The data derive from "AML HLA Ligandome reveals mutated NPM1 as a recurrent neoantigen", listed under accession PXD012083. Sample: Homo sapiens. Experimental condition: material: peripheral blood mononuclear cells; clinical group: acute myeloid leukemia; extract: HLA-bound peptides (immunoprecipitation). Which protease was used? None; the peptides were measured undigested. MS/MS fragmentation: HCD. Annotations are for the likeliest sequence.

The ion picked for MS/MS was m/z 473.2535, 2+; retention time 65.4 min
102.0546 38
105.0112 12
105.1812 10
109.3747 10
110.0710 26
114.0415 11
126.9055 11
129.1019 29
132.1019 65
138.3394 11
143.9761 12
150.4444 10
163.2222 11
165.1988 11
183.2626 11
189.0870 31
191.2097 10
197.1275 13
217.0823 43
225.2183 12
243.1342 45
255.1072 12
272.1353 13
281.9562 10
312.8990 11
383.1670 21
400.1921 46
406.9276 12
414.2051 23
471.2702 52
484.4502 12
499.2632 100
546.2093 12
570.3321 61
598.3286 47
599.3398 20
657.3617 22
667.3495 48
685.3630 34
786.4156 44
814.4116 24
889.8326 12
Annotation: 102.0546 imm. E | 132.1019 y(1) | 189.0870 int SE-CO | 217.0823 int SE | 243.1342 y(2)-H2O | 255.1072 b(2)-NH3 | 272.1353 b(2) | 383.1670 b(3)-NH3 | 400.1921 b(3) | 471.2702 a(4) | 499.2632 b(4) | 570.3321 a(5) | 598.3286 b(5) | 667.3495 b(6)-H2O | 685.3630 b(6) | 786.4156 a(7) | 814.4116 b(7)
Best match: DRQVVSEL
How sure: high
Modifications: none; Calculated monoisotopic mass: 944.4927 Da; Backbone bonds with an ion: 6 of 7